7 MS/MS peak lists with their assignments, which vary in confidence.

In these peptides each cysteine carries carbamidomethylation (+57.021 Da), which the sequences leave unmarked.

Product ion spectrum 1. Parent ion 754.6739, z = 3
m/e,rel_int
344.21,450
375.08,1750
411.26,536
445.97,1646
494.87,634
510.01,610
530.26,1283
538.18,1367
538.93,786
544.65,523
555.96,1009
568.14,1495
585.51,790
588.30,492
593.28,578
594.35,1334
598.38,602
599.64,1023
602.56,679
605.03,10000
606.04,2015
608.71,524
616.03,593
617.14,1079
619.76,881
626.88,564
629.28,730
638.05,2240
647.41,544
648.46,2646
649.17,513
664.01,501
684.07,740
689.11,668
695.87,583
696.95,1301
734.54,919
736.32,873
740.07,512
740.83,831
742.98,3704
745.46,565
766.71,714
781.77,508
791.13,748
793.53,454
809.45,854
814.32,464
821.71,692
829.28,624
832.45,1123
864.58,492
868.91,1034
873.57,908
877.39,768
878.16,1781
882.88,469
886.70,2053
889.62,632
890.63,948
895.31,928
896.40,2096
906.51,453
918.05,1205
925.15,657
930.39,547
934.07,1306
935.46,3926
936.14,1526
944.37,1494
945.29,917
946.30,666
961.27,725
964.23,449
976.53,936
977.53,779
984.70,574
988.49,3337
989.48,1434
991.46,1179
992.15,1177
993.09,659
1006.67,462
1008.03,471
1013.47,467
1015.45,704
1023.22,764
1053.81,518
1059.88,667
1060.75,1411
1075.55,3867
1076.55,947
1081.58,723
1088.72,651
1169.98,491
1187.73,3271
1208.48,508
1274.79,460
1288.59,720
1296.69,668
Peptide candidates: {"FNLPDSSGGALQSPTLS(+79.97)VS(+79.97)PK": "45%", "FNLPDSSGGALQSPT(+79.97)LSVS(+79.97)PK": "40%"}
Same sequence; the site is what is uncertain.
Peaks accounted for (best match): b3 at 375.08 | y3 at 411.26 | b11++ at 530.26 | b12++ at 594.35 | y10++ at 602.56 | b13++ at 638.05 | y8-H3PO4 at 890.63 | y18-H2O++ at 935.46 | y18++ at 944.37 | y8 at 988.49 | y8 isotope at 989.48 | y19-H2O++ at 992.15 | y9 at 1075.55 | y9 isotope at 1076.55 | b12 at 1187.73 | b13 at 1274.79

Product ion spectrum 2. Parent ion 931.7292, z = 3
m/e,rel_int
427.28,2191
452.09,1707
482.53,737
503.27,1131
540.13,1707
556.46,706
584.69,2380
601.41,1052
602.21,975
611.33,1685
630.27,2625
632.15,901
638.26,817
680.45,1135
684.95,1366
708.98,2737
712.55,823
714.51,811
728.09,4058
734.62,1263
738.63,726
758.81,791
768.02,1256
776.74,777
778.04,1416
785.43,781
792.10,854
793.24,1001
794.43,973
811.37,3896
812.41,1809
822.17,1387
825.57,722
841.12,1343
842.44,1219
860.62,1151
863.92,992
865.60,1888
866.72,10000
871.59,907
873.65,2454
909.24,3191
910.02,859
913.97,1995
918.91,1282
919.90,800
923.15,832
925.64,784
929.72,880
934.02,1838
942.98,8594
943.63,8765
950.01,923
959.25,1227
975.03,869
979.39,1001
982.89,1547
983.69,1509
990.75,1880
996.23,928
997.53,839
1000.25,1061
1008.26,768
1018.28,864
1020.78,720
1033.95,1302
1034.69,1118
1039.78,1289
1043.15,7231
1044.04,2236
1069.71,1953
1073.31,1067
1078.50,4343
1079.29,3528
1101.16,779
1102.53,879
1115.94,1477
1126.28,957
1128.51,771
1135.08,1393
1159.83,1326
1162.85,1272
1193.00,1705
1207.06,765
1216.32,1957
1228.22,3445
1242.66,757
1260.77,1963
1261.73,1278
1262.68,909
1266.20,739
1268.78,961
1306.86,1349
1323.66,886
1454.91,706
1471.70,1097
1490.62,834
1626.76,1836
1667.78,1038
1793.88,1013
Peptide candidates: {"(+42.01)-S(+79.97)EADLASLSVEDSQAS(+79.97)VGSKPDAEAK": "55%", "(+42.01)-S(+79.97)EADLASLSVEDS(+79.97)QASVGSKPDAEAK": "25%", "(+42.01)-S(+79.97)EADLASLSVEDSQASVGS(+79.97)KPDAEAK": "15%"}
Same sequence; the site is what is uncertain.
Peaks accounted for (best match): b5-H3PO4 at 540.13 | y11++ at 584.69 | y6 at 630.27 | b5 at 638.26 | b6 at 708.98 | y14++ at 728.09 | b14++ or b7-H2O at 778.04 | y15++ at 785.43 | b8-H3PO4 at 811.37 | b8-H3PO4 isotope at 812.41 | b8 at 909.24 | y18++ at 942.98 | b18++ at 975.03 | b9 at 996.23 | b10-H3PO4 at 997.53 | b19++ at 1018.28 | y20++ at 1043.15 | y21++ at 1078.50 | y22++ at 1135.08 | y23++ at 1193.00 | y24++ at 1228.22 | y15-H3PO4 at 1471.70

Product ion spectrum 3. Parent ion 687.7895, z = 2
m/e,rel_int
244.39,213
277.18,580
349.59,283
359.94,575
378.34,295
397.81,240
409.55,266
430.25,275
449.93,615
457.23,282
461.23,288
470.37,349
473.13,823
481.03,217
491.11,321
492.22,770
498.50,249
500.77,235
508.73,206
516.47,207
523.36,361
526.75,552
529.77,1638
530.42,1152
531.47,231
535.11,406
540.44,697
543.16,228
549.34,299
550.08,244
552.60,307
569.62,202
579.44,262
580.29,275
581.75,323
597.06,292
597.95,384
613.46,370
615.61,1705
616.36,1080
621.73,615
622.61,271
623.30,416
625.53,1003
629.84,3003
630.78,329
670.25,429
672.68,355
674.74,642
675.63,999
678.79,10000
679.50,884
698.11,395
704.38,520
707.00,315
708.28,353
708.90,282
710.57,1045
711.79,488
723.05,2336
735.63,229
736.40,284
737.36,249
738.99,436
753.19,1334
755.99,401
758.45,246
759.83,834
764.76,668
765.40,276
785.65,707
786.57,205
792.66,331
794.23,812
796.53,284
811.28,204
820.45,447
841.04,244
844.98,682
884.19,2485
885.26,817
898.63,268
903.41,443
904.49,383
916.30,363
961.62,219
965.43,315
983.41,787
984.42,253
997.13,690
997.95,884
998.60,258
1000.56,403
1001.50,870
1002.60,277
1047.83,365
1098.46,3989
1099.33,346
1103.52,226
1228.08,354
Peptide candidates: {"LYTLMDT(+79.97)YM(+15.99)K": "98%"}
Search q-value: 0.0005
Order taken from the database: L1-Y2, T3-L4, D6-T7, Y8-K10
Peaks accounted for: y3 at 457.23 | b4-H2O at 473.13 | b4 at 491.11 | precursor-H2O++ at 678.79 | y5 at 753.19 | b7-H3PO4 at 820.45 | y6 at 884.19 | y6 isotope at 885.26 | b8-H3PO4 at 983.41 | b8-H3PO4 isotope at 984.42 | y8 at 1098.46 | y8 isotope at 1099.33

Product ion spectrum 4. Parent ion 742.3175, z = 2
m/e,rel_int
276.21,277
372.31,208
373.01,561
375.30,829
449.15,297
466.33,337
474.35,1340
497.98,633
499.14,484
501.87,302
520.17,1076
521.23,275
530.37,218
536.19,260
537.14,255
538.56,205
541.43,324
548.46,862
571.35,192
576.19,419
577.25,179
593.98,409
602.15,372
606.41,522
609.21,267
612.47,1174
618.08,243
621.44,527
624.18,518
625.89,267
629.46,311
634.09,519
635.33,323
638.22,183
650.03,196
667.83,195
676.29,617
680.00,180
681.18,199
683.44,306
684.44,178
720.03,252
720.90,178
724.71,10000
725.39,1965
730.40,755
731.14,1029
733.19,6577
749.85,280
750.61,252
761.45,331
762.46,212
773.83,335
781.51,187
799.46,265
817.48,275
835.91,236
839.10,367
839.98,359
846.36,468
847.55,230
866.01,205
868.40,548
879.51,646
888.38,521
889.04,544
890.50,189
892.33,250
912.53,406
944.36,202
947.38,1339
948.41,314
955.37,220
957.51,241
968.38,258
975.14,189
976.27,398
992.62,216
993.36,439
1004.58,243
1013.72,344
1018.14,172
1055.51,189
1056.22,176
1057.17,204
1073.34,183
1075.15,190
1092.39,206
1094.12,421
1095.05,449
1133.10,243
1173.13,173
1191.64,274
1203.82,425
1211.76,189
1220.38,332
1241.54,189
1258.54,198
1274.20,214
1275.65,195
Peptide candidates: {"QNFM(+15.99)TEY(+79.97)VVTR": "90%", "QNFM(+15.99)T(+79.97)EYVVTR": "5%"}
Same sequence; the site is what is uncertain.
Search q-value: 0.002
Order taken from the database: Q1-M4, E6-Y7, T10-R11
Peaks accounted for (best match): y2 at 276.21 | b3-H2O at 372.31 | y3 at 375.30 | y4 at 474.35 | b4-NH3 at 520.17 | b4-NH3 isotope at 521.23 | y9-H2O++ at 612.47 | precursor-H2O++ at 733.19 | y6 at 846.36 | y6 isotope at 847.55 | y7 at 947.38 | y7 isotope at 948.41 | b7-NH3 at 993.36 | b8-NH3 at 1092.39

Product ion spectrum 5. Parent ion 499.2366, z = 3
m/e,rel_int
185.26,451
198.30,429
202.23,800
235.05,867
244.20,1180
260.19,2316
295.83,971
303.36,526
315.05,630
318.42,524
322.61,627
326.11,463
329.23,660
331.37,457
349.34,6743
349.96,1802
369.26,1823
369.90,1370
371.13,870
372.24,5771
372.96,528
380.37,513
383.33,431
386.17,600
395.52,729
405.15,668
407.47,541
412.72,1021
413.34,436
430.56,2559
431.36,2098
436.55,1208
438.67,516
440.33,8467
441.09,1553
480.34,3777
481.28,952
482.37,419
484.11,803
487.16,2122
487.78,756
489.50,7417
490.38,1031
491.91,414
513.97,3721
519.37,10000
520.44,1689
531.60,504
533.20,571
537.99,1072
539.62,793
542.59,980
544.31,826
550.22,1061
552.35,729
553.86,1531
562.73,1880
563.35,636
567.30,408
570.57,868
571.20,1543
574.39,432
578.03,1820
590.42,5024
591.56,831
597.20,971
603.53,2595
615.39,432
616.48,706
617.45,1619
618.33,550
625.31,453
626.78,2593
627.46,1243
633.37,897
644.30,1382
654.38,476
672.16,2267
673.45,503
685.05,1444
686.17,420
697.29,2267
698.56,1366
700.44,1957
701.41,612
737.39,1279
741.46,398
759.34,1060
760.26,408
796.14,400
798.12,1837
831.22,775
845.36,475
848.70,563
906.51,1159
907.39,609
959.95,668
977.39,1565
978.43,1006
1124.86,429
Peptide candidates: {"KT(+79.97)GTGFSFAFGAPK": "55%", "KTGT(+79.97)GFSFAFGAPK": "45%"}
Same sequence; the site is what is uncertain.
Peaks accounted for (best match): y2 at 244.20 | y5++ at 260.19 | y6++ at 295.83 | b7-H3PO4++ at 331.37 | y7++ at 369.26 | y4 at 372.24 | b7++ at 380.37 | y8++ at 412.72 | b9-H3PO4++ at 440.33 | b9-H2O++ at 480.34 | b9++ at 489.50 | b10-H3PO4++ at 513.97 | y5 at 519.37 | y5 isotope at 520.44 | b11-H3PO4++ at 542.59 | b10-H2O++ at 553.86 | b10++ at 562.73 | b6-H3PO4 at 574.39 | b12-H3PO4++ at 578.03 | y6 at 590.42 | b12++ or b13-H3PO4++ at 626.78 | a6 at 644.30 | b6 at 672.16 | y7 at 737.39 | b7 at 759.34 | b7 isotope at 760.26 | b8 at 906.51 | b8 isotope at 907.39 | b9 at 977.39 | b9 isotope at 978.43

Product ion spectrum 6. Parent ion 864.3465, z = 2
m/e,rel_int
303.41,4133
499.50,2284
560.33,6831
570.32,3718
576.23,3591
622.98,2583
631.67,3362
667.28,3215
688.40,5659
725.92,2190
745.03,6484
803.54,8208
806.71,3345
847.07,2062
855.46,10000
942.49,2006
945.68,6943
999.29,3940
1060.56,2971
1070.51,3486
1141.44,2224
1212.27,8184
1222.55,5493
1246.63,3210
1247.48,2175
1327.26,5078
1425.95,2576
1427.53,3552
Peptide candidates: {"AAS(+79.97)ATGEDAADGAAADQR": "75%", "AASAT(+79.97)GEDAADGAAADQR": "20%"}
Same sequence; the site is what is uncertain.
Peaks accounted for (best match): y2 at 303.41 | y5 at 560.33 | b7-H3PO4 at 570.32 | y6 at 631.67 | y7 at 688.40 | y8 at 803.54 | precursor-H2O++ at 855.46 | b11-H3PO4 at 942.49 | y10 at 945.68 | y11 at 1060.56 | b13-H3PO4 at 1070.51 | b14-H3PO4 at 1141.44 | y13 at 1246.63 | y13 isotope at 1247.48 | b16 at 1425.95

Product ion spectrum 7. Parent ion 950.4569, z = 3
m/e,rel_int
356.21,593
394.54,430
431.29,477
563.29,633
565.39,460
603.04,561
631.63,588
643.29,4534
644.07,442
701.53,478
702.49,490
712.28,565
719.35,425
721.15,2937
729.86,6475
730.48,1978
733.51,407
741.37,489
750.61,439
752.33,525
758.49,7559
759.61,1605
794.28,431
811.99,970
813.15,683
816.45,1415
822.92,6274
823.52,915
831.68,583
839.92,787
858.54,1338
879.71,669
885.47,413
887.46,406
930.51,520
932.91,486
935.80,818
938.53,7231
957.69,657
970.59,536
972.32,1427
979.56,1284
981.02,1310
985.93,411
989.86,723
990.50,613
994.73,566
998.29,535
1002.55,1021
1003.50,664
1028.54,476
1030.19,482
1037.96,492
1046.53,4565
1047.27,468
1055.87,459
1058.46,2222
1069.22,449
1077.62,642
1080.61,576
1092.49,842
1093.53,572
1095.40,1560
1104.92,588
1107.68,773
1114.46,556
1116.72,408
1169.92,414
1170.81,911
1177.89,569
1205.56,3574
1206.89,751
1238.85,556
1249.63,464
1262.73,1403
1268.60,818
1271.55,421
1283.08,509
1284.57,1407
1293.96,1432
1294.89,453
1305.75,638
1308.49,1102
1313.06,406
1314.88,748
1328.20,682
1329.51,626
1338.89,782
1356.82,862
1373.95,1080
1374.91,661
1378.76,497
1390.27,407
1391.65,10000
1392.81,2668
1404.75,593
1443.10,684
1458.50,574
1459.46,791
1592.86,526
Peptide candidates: {"IPGGS(+79.97)ADLTSLLGEPGTSSSAIDPATQAR": "60%", "IPGGSADLTS(+79.97)LLGEPGTSSSAIDPATQAR": "15%", "IPGGSADLT(+79.97)SLLGEPGTSSSAIDPATQAR": "10%"}
Same sequence; the site is what is uncertain.
Peaks accounted for (best match): y3-H2O at 356.21 | b6 at 563.29 | y6 at 643.29 | y15-H2O++ at 721.15 | y15++ at 729.86 | y7 at 758.49 | y7 isotope at 759.61 | y17++ at 822.92 | b18-H2O++ at 858.54 | y18++ at 879.71 | y19++ at 935.80 | b10 or y20++ at 979.56 | b21-H2O++ at 981.02 | y21++ at 1030.19 | b22++ at 1046.53 | b11 at 1092.49 | b11 isotope at 1093.53 | b12-H3PO4 at 1107.68 | y11 at 1116.72 | y24-H2O++ at 1170.81 | b12 at 1205.56 | b13 at 1262.73 | b14 at 1391.65 | b14 isotope at 1392.81

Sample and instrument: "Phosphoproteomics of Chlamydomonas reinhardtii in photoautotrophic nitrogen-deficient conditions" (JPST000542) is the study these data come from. Sample conditions: organism: Chlamydomonas reinhardtii; material: cells; genotype: tar1-1 mutant; medium: photoautotrophic, nitrogen-deficient, air with 5% CO2. Peptides were produced with trypsin as the protease. MS used: LTQ Orbitrap. Fragment tolerance: 0.5 m/z.